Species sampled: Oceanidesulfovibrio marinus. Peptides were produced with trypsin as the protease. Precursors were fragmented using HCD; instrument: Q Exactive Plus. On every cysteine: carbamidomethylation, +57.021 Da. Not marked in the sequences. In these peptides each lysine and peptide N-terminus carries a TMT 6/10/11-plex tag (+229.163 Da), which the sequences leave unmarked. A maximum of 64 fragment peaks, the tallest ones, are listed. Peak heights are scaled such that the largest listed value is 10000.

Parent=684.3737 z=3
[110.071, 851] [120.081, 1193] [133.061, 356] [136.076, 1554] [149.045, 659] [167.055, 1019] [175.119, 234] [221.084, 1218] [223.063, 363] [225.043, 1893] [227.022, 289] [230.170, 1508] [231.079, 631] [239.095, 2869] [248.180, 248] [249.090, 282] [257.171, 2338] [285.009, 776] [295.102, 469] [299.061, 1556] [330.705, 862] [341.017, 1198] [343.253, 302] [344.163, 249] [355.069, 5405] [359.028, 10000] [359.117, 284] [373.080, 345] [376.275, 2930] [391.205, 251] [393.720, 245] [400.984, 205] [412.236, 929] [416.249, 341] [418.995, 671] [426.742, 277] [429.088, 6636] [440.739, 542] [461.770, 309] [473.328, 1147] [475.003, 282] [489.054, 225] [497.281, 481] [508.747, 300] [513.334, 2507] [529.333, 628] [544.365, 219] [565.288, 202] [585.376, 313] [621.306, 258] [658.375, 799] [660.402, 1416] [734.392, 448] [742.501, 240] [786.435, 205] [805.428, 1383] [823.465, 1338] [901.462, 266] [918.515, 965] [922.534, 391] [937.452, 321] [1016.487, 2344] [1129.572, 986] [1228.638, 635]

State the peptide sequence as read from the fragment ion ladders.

Precursor m/z 684.3737, charge 3+, neutral mass 2050.099 Da.

Starting from water plus a proton (19.018), the y series reads from the C-terminus:
y1 376.275: +357.257 = K(+229.16)
y2 513.334: +137.059 = H
y3 660.402: +147.068 = F
y4 823.465: +163.063 = Y
y5 922.534: +99.069 = V
From the last y ion up to MH+: 1128.57 = residues not identified by this step

b series, reading in from the N-terminus, initial value a proton (1.007):
b1 416.249: +415.242 = W with the terminal +229.16
b2 529.333: +113.084 = L/I
b3 658.375: +129.042 = E
b4 786.435: +128.060 = Q
b5 901.462: +115.027 = D
b6 1016.487: +115.025 = D
b7 1129.572: +113.085 = L/I
b8 1228.638: +99.066 = V

The match is the peptide WLEQDDIVYFHK. Its calculated mass is 2050.093 Da. Note that the steps do not separate L from I.

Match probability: 0.99
Ions assigned:
110.07: H immonium
120.08: F immonium
136.08: Y immonium
230.17: tag ion
257.17: y2²⁺
330.71: y3²⁺
359.12: internal QDD
376.28: y1
412.24: y4²⁺
416.25: b1
461.77: y5²⁺
513.33: y2
529.33: b2
658.38: b3
660.40: y3
786.44: b4
823.47: y4
901.46: b5
922.53: y5
1016.49: b6
1129.57: b7
1228.64: b8